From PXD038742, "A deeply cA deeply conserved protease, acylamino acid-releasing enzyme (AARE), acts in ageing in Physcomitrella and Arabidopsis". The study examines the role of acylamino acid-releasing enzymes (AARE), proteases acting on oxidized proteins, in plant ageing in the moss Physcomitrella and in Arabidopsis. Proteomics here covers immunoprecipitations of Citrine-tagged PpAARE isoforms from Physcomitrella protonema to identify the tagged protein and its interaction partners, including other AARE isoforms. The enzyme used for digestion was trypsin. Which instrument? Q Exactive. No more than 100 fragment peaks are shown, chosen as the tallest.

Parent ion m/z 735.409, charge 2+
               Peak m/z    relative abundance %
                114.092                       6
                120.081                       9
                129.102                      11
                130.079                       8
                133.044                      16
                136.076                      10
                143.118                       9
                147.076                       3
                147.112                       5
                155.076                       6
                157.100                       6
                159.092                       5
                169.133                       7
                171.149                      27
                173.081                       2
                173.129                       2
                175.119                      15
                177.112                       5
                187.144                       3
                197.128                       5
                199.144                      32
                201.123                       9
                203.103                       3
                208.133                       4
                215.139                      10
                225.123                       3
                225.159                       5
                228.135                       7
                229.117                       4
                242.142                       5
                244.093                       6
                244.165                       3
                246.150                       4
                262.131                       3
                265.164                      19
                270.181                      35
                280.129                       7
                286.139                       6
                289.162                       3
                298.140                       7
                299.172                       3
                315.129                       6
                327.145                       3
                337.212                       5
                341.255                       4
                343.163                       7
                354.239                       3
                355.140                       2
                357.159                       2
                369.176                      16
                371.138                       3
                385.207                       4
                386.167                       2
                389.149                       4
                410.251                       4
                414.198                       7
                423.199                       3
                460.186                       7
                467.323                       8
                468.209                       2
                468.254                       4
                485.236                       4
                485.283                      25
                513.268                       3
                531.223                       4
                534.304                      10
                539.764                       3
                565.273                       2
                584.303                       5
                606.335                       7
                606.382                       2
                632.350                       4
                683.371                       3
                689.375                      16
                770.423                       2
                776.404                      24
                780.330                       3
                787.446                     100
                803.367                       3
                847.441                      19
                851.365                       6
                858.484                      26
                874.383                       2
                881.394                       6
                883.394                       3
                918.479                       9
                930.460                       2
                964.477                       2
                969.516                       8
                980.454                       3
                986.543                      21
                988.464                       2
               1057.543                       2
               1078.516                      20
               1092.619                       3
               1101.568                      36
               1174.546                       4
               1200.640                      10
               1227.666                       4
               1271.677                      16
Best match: VVAVDQAPGVRYPV
Probability: 0.99
Mods: none
Intensity explained: 46%
Cleavages seen: 9 of 13
Neutral mass: 1468.803 Da
Specificity: one end was not made by the enzyme
Ions assigned:
787.446 y(7)
1101.568 y(10)
270.181 b(3)
199.144 b(2)
171.149 a(2)
858.484 y(8)
986.543 y(9)
1271.677 y(12)
534.304 y(4)
215.139 y(2)
136.076 immonium Y
1200.640 y(11)
969.516 y(9)-NH3
343.163 VDQ internal
414.198 AVDQ internal
244.093 DQ internal
315.129 DQA internal
286.139 AVD internal
197.128 y(2)-H2O
410.251 PGVR internal
385.207 VAVD internal
1092.619 b(11)
683.371 b(7)
770.423 y(7)-NH3